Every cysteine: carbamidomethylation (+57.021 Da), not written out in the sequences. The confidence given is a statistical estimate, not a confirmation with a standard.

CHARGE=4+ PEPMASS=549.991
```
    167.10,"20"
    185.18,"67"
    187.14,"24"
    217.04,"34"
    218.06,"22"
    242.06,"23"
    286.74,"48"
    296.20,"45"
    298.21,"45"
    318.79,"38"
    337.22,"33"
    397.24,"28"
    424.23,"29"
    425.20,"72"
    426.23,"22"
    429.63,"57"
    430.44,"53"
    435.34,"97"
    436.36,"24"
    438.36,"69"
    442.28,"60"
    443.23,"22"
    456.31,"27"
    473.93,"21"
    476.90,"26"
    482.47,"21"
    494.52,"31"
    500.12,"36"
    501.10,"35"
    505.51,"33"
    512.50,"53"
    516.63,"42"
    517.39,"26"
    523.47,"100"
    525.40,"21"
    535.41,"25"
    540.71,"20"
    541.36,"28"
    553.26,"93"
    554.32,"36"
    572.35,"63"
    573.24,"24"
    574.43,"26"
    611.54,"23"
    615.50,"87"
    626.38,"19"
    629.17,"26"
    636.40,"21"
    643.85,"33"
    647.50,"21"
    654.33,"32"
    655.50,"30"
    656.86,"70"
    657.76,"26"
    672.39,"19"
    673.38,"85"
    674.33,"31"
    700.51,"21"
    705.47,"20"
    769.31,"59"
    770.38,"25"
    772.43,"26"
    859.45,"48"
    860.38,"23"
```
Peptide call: R[Label:13C(6)15N(4)]EEQTDTS[Phospho]DGESVTHHIR[Label:13C(6)15N(4)] - 0.80 / R[Label:13C(6)15N(4)]EEQTDT[Phospho]SDGESVTHHIR[Label:13C(6)15N(4)] - 0.20
Localization is not certain.
Protein match: Guanine nucleotide-binding protein-like 1 (GNL1, P36915)
Protein's organism: Homo sapiens
Neutral mass: 2195.935 Da
Peaks accounted for under the best match: y1-H2O = 167.10; y1 = 185.18; b2 = 296.20; y2 = 298.21; a3 = 397.24; b3 = 425.20; b3+i = 426.23; y3 = 435.34; y3+i = 436.36; y9(2+) = 523.47; b4 = 553.26; b4+i = 554.32; y4 = 572.35; y4+i = 573.24; b5 = 654.33; y5 = 673.38; y5+i = 674.33; b6 = 769.31; b6+i = 770.38; y6 = 772.43; y7 = 859.45; y7+i = 860.38

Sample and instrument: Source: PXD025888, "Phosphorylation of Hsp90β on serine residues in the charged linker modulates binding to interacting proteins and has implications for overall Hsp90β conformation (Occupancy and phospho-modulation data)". The sample material stems from Homo sapiens. Spectrometer: Orbitrap Fusion. Fragment masses are of low resolution, good to about 0.5 m/z.